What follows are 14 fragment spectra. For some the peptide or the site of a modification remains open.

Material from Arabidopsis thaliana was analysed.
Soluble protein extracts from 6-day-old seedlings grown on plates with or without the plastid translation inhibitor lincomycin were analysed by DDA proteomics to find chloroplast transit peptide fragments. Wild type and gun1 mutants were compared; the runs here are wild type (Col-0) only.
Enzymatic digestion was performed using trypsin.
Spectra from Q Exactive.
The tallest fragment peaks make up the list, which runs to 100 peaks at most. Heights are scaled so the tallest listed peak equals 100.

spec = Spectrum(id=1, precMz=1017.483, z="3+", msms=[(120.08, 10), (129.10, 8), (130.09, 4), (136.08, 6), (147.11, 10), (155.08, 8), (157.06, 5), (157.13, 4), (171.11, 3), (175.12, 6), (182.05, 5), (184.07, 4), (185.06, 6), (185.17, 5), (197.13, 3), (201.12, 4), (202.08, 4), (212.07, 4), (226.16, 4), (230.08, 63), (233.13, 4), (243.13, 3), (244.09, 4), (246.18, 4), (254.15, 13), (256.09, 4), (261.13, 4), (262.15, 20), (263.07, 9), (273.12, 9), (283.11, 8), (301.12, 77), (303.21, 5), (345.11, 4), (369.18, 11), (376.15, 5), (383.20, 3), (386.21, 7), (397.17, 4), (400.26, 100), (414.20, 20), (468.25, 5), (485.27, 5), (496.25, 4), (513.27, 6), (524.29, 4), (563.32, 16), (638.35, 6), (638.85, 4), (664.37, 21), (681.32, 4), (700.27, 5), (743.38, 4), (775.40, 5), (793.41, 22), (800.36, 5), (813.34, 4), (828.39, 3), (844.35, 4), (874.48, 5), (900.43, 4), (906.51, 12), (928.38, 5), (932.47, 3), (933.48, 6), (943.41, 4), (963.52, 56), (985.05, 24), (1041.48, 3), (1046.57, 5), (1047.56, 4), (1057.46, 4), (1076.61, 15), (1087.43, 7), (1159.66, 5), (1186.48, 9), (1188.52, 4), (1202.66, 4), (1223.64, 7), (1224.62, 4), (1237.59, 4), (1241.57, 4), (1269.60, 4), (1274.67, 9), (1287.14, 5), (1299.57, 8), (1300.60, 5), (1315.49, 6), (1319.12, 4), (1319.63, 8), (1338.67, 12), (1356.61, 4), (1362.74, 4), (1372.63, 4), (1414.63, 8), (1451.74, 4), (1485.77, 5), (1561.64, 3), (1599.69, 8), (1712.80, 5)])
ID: NN(+0.98)AIVC(+57.02)NIGHFDNEIDM(+15.99)LGLETYPGVK
Assignment confidence: likely, 65%
Close rivals: N(+0.98)NAIVC(+57.02)NIGHFDNEIDM(+15.99)LGLETYPGVK - unlikely, 30%
Peaks accounted for, taking the likeliest candidate:
immonium F	120.08
y1-H2O	129.10
y1-NH3	130.09
immonium Y	136.08
y1	147.11
internal PG	155.08
internal IG	171.11
a2	202.08
b2-H2O	212.07
b2	230.08
internal M(+15.99)L-CO	233.13
internal EI	243.13
internal NE	244.09
y2	246.18
internal PGV	254.15
internal M(+15.99)L	261.13
internal DM(+15.99)	263.07
a3	273.12
b3-H2O	283.11
b3	301.12
y3	303.21
internal IDM(+15.99)	376.15
a4	386.21
b4-NH3	397.17
y4	400.26
b4	414.20
a5	485.27
b5-NH3	496.25
b5	513.27
y5	563.32
y6	664.37
y7-H2O	775.40
y7	793.41
b14++	800.36
b8	900.43
y8	906.51
y9	963.52
y10	1076.61
y11	1223.64
y22-CH4SO++	1237.59
b11	1241.57
y22++	1269.60
y12-CH4SO	1274.67
y23-CH4SO++	1287.14
y23++	1319.12
y23++ isotope	1319.63
y12	1338.67
b12	1356.61
y13	1451.74
b14	1599.69
b15	1712.80

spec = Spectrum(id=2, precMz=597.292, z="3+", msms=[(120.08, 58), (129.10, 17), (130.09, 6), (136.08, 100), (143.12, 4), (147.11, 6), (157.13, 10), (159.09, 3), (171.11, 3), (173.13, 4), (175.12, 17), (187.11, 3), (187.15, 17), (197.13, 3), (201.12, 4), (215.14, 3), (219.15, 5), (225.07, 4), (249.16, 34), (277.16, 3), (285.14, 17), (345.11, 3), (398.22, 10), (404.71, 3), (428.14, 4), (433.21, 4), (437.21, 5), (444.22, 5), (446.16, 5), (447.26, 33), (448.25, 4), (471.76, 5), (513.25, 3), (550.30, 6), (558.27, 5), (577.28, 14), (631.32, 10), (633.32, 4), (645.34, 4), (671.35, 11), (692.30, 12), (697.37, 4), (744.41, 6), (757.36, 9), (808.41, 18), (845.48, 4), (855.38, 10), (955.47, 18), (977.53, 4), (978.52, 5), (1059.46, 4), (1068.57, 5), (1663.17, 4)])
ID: YLDDNTIFHLNPS(+27.99)GR
Assignment confidence: probable, 85%
Calculated mass: 1788.8431 Da | Intensity explained: 62% | Bond coverage: 8 of 14 | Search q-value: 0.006
Peaks accounted for:
immonium F	120.08
immonium Y	136.08
y1	175.12
internal TI-CO	187.15
internal TI-H2O	197.13
internal TI	215.14
a2	249.16
b2	277.16
internal FH	285.14
internal DDN	345.11
internal IFH	398.22
y7++	404.71
y4	444.22
y5	558.27
y11-H2O++	633.32
y6	671.35
y13++	757.36
y7	808.41
y8	955.47
y9	1068.57

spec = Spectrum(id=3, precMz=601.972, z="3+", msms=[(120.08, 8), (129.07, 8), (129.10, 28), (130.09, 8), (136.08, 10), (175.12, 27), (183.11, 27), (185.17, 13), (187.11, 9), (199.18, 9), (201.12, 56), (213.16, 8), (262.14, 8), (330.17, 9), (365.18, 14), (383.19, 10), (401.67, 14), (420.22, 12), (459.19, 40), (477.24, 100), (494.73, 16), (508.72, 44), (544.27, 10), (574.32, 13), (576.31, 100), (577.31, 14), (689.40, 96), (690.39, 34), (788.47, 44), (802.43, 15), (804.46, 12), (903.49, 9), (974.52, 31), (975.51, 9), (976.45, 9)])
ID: M(+15.99)D(-18.01)KNSIDDVVLVGGSTR
Assignment confidence: unlikely, 30%
Close rivals: M(+15.99)DKNSID(-18.01)DVVLVGGSTR - unlikely, 30%; M(+15.99)DKNS(-18.01)IDDVVLVGGSTR - unlikely, 20%; M(+15.99)DKNSIDD(-18.01)VVLVGGSTR - unlikely, 10%
Peaks accounted for, taking the likeliest candidate:
y1	175.12
internal SI-H2O	183.11
internal VL-CO	185.17
internal SI	201.12
internal VL	213.16
b7++	401.67
y4	420.22
b8++	459.19
y5	477.24
b9++	508.72
y6	576.31
y7	689.40
y8	788.47

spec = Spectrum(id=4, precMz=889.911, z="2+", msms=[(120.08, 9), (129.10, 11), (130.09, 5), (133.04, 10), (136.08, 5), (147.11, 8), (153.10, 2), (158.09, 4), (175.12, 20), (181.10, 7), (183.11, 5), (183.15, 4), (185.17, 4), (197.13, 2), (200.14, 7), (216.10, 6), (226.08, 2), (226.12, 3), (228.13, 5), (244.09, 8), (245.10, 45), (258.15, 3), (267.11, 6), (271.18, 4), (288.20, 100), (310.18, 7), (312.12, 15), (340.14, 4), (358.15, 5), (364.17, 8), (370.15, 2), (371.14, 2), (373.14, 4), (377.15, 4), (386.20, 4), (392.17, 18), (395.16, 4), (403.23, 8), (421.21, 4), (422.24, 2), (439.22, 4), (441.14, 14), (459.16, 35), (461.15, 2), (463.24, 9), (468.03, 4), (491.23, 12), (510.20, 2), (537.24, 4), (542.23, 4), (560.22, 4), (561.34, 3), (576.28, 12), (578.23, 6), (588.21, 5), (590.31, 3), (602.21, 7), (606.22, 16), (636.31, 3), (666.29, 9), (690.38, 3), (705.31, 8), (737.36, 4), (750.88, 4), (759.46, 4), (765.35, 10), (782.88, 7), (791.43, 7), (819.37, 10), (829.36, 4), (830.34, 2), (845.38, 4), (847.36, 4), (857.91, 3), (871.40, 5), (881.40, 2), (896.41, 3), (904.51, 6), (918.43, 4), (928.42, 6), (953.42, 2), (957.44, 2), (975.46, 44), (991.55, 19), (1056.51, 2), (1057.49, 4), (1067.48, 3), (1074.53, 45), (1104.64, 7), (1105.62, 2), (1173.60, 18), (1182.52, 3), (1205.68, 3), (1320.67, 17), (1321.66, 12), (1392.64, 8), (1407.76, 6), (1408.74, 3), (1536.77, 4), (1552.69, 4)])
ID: (+27.99)-DAPM(+15.99)FVVGVNEHEYK
Assignment confidence: probable, 85%
Calculated mass: 1777.7981 Da | Intensity explained: 43% | Bond coverage: 12 of 14 | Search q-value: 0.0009
Peaks accounted for:
immonium F	120.08
y1-H2O	129.10
y1-NH3	130.09
immonium Y	136.08
y1	147.11
y2	310.18
b3	312.12
internal PM(+15.99)F	392.17
b4-CH4SO	395.16
internal FVVG	403.23
y3-H2O	421.21
y3	439.22
b4-H2O	441.14
b4	459.16
internal PM(+15.99)FV	491.23
internal NEHE	510.20
b5-CH4SO	542.23
y4	576.28
a5	578.23
b5-H2O	588.21
b5	606.22
y13-CH4SO++	750.88
y13++	782.88
y6	819.37
prec-CH4SO++	857.91
prec-NH3++	881.40
y7	918.43
y8-H2O	957.44
y8	975.46
y9-H2O	1056.51
y9-NH3	1057.49
y9	1074.53
y10	1173.60
y11	1320.67

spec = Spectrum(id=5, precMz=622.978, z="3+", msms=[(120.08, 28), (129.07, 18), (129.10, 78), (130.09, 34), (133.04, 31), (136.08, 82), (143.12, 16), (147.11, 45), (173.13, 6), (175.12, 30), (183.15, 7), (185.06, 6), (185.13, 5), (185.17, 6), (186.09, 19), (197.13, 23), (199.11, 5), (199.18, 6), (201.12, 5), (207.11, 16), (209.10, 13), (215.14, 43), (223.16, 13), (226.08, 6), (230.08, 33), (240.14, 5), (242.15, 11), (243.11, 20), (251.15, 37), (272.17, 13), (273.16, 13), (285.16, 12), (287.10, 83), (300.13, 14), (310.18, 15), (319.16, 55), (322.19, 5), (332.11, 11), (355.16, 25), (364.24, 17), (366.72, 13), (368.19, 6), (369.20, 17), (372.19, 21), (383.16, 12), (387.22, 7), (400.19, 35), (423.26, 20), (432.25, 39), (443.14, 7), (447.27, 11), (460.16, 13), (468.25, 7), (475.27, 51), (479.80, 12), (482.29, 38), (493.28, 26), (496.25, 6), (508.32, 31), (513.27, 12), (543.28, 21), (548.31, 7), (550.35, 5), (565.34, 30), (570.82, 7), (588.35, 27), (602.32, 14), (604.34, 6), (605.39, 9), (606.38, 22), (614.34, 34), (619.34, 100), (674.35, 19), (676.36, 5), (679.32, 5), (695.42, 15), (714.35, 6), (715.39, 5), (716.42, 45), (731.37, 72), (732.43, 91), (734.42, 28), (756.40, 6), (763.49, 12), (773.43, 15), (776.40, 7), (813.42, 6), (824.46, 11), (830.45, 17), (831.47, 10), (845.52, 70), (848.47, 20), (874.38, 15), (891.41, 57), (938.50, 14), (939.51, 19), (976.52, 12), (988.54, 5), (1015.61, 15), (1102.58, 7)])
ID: EILHIQGGQC(+57.02)GNQIGS(+27.99)K
Assignment confidence: probable, 90%
Calculated mass: 1865.9054 Da | Intensity explained: 39% | Bond coverage: 9 of 16 | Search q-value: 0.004
Peaks accounted for:
y1-H2O	129.10
y1-NH3	130.09
immonium C(cam)	133.04
y1	147.11
a2	215.14
internal QGG	243.11
internal GNQ	300.13
y3	319.16
internal C(+57.02)GN	332.11
internal ILH	364.24
b7-H2O++	387.22
y4	432.25
internal QC(+57.02)GN	460.16
b4-H2O	475.27
b4	493.28
y5-NH3	543.28
b5-H2O	588.35
y6	674.35
y13-NH3++	679.32
y7-NH3	714.35
b6-H2O	716.42
y7	731.37
b6	734.42
b7-H2O	773.43
b8-H2O	830.45
b8	848.47
y8-NH3	874.38
y8	891.41
b9	976.52

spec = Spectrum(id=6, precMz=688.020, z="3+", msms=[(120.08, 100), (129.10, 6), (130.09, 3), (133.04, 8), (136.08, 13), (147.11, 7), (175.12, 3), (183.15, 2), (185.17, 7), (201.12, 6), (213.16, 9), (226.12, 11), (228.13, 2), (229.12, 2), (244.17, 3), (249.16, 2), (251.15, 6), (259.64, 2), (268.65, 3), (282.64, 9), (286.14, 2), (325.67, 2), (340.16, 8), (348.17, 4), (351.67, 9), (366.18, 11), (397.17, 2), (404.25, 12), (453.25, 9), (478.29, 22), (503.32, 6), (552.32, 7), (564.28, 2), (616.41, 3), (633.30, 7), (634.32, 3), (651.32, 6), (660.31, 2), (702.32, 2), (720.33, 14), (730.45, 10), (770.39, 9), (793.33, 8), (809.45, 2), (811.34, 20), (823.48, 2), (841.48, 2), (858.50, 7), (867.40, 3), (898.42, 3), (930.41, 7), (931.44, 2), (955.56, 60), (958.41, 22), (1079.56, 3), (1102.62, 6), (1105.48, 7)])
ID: HLDPTSC(+57.02)FFPQNLVSGIK with an M+2 precursor
Assignment confidence: confident, 99%
Calculated mass: 2059.0197 Da | Intensity explained: 82% | Bond coverage: 13 of 17 | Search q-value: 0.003
Peaks accounted for:
immonium F	120.08
y1-H2O	129.10
y1-NH3	130.09
immonium C(cam)	133.04
y1	147.11
internal LV-CO	185.17
internal LD-CO	201.12
internal LV	213.16
internal PQ	226.12
internal NL	228.13
internal LD	229.12
b2	251.15
b5++	282.64
internal PTS	286.14
internal PQN	340.16
b3-H2O	348.17
b3	366.18
b7-H2O++	397.17
y4	404.25
internal PQNL	453.25
y9++	478.29
y5	503.32
internal PQNLV	552.32
b5	564.28
y6	616.41
b6-H2O	633.30
b6	651.32
y7	730.45
b7-H2O	793.33
b7	811.34
y8-NH3	841.48
y8	858.50
y9	955.56
b8	958.41
y10	1102.62
b9	1105.48

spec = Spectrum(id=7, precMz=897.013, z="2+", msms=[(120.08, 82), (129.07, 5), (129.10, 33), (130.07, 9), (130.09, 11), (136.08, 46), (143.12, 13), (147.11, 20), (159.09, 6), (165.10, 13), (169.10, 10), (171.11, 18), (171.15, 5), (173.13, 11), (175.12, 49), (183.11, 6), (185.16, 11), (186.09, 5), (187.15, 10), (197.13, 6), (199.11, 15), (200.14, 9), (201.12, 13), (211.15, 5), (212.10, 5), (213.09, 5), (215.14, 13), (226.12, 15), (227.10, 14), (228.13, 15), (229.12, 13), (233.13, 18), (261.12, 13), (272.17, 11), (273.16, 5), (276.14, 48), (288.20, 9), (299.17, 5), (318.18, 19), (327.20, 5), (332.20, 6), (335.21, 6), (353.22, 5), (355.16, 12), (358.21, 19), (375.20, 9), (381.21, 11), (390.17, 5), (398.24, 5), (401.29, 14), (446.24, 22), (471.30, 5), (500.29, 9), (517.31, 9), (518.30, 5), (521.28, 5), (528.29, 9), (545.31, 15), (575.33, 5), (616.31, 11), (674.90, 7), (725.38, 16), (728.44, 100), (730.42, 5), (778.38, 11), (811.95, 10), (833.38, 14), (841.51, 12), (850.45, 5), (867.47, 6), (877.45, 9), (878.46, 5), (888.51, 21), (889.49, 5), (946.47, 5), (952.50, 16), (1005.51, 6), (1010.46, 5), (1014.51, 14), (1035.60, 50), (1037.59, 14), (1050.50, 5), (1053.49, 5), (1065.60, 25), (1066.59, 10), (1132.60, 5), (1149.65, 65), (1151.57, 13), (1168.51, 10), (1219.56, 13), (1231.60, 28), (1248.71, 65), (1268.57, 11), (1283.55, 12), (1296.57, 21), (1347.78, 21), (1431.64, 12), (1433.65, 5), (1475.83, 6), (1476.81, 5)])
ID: GLFQVVNHGIPTELIR
Assignment confidence: confident, 98%
Calculated mass: 1791.9996 Da | Intensity explained: 53% | Bond coverage: 11 of 15
Peaks accounted for:
immonium F	120.08
a2	143.12
b2	171.11
y1	175.12
internal PT	199.11
internal QV-CO	200.14
internal IP	211.15
internal QV	228.13
internal FQ	276.14
y2	288.20
b3	318.18
internal QVV	327.20
internal FQV	375.20
y3	401.29
b4	446.24
a5	517.31
y9++	518.30
b5-NH3	528.29
b5	545.31
y10++	575.33
y6	728.44
y14++	811.95
y7	841.51
b8-NH3	878.46
prec-NH3++	888.51
b9	952.50
y9	1035.60
a10	1037.59
b10	1065.60
y10-NH3	1132.60
y10	1149.65
y11	1248.71
y12	1347.78
y13	1475.83

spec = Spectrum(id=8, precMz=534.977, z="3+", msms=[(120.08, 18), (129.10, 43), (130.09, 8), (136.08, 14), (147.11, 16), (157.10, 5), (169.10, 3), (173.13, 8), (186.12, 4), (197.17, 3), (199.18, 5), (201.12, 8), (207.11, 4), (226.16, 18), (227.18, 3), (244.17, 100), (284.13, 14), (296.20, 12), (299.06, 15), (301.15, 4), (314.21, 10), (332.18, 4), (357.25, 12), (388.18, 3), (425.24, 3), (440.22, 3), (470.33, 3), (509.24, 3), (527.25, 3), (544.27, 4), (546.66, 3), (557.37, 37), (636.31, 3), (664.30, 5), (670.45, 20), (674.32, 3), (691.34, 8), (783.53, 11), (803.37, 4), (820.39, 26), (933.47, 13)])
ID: GVDK(+57.02)SFELLSLLPK
Assignment confidence: possible, 60%
Close rivals: (+57.02)-GVDKSFELLSLLPK - unlikely, 10%; GVD(+57.02)KSFELLSLLPK - unlikely, 5%
Peaks accounted for, taking the likeliest candidate:
immonium F	120.08
a2	129.10
y1-NH3	130.09
y1	147.11
b2	157.10
internal LS-CO	173.13
internal LL-CO	199.18
internal LS	201.12
y2-H2O	226.16
internal LL	227.18
y2	244.17
internal LLS-H2O	296.20
internal DK(+57.02)	301.15
internal LLS	314.21
y3	357.25
internal DK(+57.02)S	388.18
b4-NH3	440.22
y4	470.33
b5-NH3	527.25
b5	544.27
y5	557.37
y6	670.45
b6-NH3	674.32
b6	691.34
y7	783.53
b7-NH3	803.37
b7	820.39
b8	933.47

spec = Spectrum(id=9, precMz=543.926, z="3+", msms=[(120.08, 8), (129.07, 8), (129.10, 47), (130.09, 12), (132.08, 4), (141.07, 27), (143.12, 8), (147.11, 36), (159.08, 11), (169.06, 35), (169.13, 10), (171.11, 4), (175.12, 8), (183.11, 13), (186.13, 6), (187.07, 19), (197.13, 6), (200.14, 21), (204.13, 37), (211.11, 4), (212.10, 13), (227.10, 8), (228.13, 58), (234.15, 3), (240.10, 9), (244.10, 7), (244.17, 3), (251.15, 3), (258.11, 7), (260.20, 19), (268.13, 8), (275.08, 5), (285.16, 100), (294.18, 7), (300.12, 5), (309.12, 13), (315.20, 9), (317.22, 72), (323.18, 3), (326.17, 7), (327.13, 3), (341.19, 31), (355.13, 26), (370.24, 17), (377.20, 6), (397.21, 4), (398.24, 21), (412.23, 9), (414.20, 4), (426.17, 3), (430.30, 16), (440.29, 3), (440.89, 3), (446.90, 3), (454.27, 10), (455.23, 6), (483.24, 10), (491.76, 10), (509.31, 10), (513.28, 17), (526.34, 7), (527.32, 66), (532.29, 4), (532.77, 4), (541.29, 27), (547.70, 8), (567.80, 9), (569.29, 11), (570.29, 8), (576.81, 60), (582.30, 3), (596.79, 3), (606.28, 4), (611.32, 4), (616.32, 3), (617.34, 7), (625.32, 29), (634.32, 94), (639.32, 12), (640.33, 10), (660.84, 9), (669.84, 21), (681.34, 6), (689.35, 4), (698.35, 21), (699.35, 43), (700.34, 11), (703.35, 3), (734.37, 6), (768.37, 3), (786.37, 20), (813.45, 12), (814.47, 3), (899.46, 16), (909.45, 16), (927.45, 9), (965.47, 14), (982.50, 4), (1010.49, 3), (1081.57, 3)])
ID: EGADAVM(+57.02)LSGETAHGK
Assignment confidence: likely, 70%
Peaks accounted for:
y1-H2O	129.10
y1-NH3	130.09
y1	147.11
a2	159.08
b2-H2O	169.06
y2-H2O	186.13
b2	187.07
y2	204.13
b3-H2O	240.10
internal GAD	244.10
b3	258.11
y3-H2O	323.18
y3	341.19
b4-H2O	355.13
y4	412.23
b5-H2O	426.17
y5	513.28
y7-H2O	681.34
y7	699.35
y8-H2O	768.37
y8	786.37
y9	899.46

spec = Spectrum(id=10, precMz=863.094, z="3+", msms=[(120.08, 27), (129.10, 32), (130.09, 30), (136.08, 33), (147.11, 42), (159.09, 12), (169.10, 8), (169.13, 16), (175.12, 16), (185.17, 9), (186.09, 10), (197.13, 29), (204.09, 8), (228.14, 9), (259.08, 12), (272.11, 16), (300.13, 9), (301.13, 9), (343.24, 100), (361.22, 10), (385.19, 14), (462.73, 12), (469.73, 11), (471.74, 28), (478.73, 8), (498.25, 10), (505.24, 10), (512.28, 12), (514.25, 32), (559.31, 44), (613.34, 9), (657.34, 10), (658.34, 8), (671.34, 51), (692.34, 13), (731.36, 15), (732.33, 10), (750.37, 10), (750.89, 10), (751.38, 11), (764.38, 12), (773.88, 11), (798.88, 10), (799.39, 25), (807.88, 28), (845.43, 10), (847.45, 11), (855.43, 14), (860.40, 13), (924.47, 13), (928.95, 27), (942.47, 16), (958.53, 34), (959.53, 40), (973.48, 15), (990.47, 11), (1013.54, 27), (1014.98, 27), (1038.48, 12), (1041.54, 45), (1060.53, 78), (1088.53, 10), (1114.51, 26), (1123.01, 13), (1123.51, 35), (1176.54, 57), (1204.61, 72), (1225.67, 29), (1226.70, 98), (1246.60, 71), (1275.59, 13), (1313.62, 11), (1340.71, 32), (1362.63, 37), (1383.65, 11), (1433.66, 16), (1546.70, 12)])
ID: M(+15.99)LGLVT(-18.01)QNSVYHWSIEGDSEPVK
Assignment confidence: unlikely, 20%
Close rivals: M(+15.99)LGLVTQNS(-18.01)VYHWSIEGDSEPVK - unlikely, 5%
Peaks accounted for, taking the likeliest candidate:
y1-H2O	129.10
y1-NH3	130.09
immonium Y	136.08
y1	147.11
immonium W	159.09
b2-CH4SO	197.13
b3-H2O	300.13
internal YH	301.13
y3	343.24
y9-NH3++	478.73
b5-H2O	512.28
y5	559.31
b6	613.34
b12++	671.34
y12++	692.34
y7	731.36
b13++	764.38
y13++	773.88
b14-H2O++	798.88
b14-NH3++	799.39
b14++	807.88
b8	855.43
y8	860.40
b9-H2O	924.47
b16++	928.95
b9	942.47
y9	973.48
a10	1013.54
b18++	1014.98
b10	1041.54
y10	1060.53
b20-NH3++	1114.51
b20++	1123.01
b20++ isotope	1123.51
b11	1204.61
y11	1246.60
y12	1383.65
y13	1546.70

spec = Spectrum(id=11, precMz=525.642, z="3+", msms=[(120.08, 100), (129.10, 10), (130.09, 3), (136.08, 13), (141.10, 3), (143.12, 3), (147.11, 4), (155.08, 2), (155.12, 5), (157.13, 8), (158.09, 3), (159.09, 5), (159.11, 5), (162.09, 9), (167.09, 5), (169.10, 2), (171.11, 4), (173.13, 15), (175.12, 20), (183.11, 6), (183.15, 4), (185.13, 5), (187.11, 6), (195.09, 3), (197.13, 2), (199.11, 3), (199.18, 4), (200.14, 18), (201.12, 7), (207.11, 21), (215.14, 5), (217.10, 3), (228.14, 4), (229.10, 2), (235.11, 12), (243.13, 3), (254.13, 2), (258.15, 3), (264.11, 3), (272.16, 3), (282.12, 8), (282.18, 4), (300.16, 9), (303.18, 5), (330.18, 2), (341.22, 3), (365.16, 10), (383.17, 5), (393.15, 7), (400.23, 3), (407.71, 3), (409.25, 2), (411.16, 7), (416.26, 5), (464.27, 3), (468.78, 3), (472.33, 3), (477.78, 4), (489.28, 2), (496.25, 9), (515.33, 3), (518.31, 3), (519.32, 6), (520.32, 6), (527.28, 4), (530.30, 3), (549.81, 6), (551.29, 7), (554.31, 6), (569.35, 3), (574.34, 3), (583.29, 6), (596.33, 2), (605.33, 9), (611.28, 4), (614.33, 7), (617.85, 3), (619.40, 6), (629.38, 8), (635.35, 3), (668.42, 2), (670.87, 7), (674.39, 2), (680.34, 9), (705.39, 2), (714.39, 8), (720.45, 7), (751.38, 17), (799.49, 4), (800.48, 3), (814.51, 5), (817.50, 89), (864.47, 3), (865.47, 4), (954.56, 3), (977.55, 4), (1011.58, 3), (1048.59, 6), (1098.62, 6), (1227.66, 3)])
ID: NLLSVAYK(+57.02)NVIGAR
Assignment confidence: possible, 40%
Peaks accounted for:
immonium Y	136.08
y1-NH3	158.09
y1	175.12
a2	200.14
b2	228.14
y3	303.18
b3	341.22
y4	416.26
y8++	489.28
y5	515.33
y10++	574.34
y11++	617.85
y6	629.38
y12++	674.39
y8	977.55
y9	1048.59

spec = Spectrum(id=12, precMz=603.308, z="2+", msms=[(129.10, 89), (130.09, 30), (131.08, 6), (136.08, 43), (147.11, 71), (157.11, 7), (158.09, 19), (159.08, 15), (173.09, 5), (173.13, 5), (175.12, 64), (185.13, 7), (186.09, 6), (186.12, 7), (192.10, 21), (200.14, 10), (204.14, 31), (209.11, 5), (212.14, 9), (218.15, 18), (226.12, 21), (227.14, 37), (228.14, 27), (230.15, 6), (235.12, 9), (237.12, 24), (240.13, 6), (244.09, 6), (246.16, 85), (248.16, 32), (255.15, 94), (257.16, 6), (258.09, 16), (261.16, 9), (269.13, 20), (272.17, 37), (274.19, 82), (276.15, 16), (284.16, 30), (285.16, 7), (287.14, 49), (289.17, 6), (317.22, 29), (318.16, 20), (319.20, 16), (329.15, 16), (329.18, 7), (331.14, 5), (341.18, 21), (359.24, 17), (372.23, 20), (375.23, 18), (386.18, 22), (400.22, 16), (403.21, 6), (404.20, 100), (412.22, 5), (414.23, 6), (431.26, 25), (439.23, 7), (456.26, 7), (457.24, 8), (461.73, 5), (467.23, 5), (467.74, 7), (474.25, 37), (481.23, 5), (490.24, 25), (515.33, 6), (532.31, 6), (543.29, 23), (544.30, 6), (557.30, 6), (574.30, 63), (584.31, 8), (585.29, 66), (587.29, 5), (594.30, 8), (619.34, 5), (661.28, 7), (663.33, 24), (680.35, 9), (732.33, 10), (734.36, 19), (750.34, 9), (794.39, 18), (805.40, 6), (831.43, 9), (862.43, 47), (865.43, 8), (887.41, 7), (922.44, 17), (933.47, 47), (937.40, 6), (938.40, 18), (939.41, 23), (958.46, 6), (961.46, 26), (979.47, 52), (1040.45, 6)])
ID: (+27.99)-VVGGANHSHATK
Assignment confidence: probable, 85%
Calculated mass: 1204.5949 Da | Intensity explained: 28% | Bond coverage: 10 of 11 | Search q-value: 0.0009
Peaks accounted for:
y1-H2O	129.10
y1-NH3	130.09
y1	147.11
internal GGA	186.09
b2	227.14
y2-H2O	230.15
y2	248.16
b3	284.16
internal VGGA	285.16
y3	319.20
b4	341.18
b5	412.22
y4-NH3	439.23
y4	456.26
y9++	461.73
y10-H2O++	481.23
y10++	490.24
y5	543.29
prec-H2O++	594.30
b7	663.33
y6	680.35
y7	794.39
y8	865.43
b9	887.41
y9	922.44
b10	958.46
y10-H2O	961.46
y10	979.47

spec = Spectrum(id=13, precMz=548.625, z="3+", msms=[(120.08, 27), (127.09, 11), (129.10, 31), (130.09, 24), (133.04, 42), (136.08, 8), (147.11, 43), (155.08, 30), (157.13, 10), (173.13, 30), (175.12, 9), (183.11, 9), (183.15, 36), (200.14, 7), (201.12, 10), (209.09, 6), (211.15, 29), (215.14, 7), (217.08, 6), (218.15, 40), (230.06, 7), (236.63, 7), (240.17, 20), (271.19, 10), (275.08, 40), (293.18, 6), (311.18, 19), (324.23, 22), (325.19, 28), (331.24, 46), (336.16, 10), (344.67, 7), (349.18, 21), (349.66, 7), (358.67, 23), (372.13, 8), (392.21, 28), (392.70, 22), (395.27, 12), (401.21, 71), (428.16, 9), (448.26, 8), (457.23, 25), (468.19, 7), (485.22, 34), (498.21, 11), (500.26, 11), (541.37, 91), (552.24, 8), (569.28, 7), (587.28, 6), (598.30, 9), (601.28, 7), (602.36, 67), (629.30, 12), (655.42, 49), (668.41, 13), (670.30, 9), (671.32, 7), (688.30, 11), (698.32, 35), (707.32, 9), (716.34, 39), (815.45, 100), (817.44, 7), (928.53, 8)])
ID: M(+15.99)KE(-18.01)LESIC(+57.02)NPIIAK
Assignment confidence: possible, 60%
Close rivals: M(+15.99)KELE(-18.01)SIC(+57.02)NPIIAK - unlikely, 25%
Peaks accounted for, taking the likeliest candidate:
y1-H2O	129.10
y1-NH3	130.09
immonium C(cam)	133.04
y1	147.11
y2-H2O	200.14
y2-NH3	201.12
y2	218.15
y5++	271.19
internal PII	324.23
internal NPI	325.19
y3	331.24
b6-H2O++	349.66
b6++	358.67
internal C(+57.02)NP	372.13
internal PIIA	395.27
internal IC(+57.02)NP	485.22
b4	500.26
y5	541.37
b9++	552.24
b5	629.30
y6	655.42
b6-H2O	698.32
b6	716.34
y7	815.45
y8	928.53

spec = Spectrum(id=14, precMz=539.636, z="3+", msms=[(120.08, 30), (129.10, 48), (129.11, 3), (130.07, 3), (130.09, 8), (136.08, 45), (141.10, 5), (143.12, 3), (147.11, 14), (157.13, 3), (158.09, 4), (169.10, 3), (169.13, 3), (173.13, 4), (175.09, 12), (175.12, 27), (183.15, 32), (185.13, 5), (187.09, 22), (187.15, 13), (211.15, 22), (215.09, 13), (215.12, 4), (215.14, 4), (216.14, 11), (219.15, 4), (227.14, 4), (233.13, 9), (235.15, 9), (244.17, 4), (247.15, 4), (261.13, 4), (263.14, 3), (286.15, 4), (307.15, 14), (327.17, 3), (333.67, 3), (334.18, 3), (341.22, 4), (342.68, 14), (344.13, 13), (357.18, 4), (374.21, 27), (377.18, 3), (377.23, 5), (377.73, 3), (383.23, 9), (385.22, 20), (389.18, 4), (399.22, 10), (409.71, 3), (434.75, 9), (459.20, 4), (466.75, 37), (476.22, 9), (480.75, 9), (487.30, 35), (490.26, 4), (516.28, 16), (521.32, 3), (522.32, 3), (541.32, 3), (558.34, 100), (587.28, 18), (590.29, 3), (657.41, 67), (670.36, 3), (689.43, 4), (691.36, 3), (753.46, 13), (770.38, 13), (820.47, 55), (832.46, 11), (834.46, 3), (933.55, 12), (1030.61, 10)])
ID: M(+15.99)IE(-18.01)SKPLYVAIAQR
Assignment confidence: possible, 45%
Close rivals: M(+15.99)IES(-18.01)KPLYVAIAQR - possible, 40%
Peaks accounted for, taking the likeliest candidate:
immonium R	129.11
immonium Y	136.08
internal AI-CO	157.13
y1-NH3	158.09
y1	175.12
internal PL-CO	183.15
internal AI	185.13
internal PL	211.15
internal SK	216.14
a2	233.13
internal YV-CO	235.15
b2	261.13
internal YV	263.14
y2-NH3	286.15
internal E(-18.01)SK	327.17
b6-H2O++	333.67
internal YVA	334.18
b6++	342.68
y3-NH3	357.18
y3	374.21
b7++	399.22
b4	459.20
b8++	480.75
y4	487.30
y5-NH3	541.32
y5	558.34
b5	587.28
y6	657.41
y12-NH3++	670.36
y7	820.47
y8	933.55
y9	1030.61